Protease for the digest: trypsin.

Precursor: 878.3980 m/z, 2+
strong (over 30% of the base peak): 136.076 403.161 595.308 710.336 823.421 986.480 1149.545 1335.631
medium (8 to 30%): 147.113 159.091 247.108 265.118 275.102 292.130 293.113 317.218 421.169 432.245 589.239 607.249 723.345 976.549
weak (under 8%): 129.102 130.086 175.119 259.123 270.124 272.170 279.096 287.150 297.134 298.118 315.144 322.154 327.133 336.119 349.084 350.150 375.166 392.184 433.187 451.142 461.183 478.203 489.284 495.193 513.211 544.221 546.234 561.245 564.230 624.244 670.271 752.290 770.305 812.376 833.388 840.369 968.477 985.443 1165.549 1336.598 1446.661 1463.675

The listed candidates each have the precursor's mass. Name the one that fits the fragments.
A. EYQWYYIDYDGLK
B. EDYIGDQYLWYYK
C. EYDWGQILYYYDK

Option A. For the b and y ions, the match counts are 14 for A, 1 for B and 3 for C.

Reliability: 99%
Interpreted peaks: 147.113 = y1, 317.218 = y3, 432.245 = y4, 595.308 = y5, 710.336 = y6, 823.421 = y7, 986.480 = y8, 1149.545 = y9, 1335.631 = y10, 1463.675 = y11, 293.113 = b2, 421.169 = b3, 607.249 = b4, 770.305 = b5, 129.102 = y1-H2O, 130.086 = y1-NH3, 968.477 = y8-H2O, 1446.661 = y11-NH3, 723.345 = y11-H2O++, 275.102 = b2-H2O, 403.161 = b3-H2O, 589.239 = b4-H2O, 265.118 = a2, 279.096 = internal DY, 287.150 = internal QW-CO, 292.130 = internal YQ, 315.144 = internal QW, 322.154 = internal WY-CO, 327.133 = internal YY, 336.119 = internal YDG, 350.150 = internal WY, 392.184 = internal YID, 451.142 = internal DYDG, 513.211 = internal WYY, 136.076 = immonium Y, 159.091 = immonium W